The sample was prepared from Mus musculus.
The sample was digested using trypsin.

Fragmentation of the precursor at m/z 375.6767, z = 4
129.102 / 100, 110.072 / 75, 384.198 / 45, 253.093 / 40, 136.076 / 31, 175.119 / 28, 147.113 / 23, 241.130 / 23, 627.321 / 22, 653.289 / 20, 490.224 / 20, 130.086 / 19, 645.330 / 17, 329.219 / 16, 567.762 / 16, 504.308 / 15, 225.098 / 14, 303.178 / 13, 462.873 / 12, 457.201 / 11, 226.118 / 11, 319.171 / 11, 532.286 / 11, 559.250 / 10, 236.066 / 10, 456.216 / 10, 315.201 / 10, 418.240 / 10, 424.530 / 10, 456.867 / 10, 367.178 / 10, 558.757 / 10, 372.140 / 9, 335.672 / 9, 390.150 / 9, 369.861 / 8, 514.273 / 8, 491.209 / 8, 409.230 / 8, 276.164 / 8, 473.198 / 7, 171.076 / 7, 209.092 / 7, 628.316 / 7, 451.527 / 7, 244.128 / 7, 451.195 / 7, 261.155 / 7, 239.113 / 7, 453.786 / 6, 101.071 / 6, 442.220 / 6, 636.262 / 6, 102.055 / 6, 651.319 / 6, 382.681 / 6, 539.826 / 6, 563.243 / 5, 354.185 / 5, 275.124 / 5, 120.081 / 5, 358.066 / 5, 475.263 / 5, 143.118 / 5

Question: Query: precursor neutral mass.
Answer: Evaluating 4 × (m/z − 1.00728) gives 1498.678 Da.

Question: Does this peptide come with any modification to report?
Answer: Negative.

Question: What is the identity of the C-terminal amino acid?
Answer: K, that is, lysine.

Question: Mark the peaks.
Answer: 147.113: y1 +K, 261.155: y2 +N, 490.224: y4 +DN, 653.289: y5 +Y, 567.762: y9^2+, 424.530: y10^3+ +H, 462.873: y11^3+ +D, 129.102: y1-H2O, 130.086: y1-NH3, 244.128: y2-NH3, 473.198: y4-NH3, 636.262: y5-NH3, 382.681: y6-NH3^2+, 558.757: y9-H2O^2+, 559.250: y9-NH3^2+, 390.150: int(DHH), 110.072: H immonium, 136.076: Y immonium

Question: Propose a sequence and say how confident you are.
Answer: IDHHTDKYDNNK (near certain, 99%)

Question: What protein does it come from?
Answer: Coagulation factor XIII A chain (F13a1, Q8BH61), residues 63 to 74.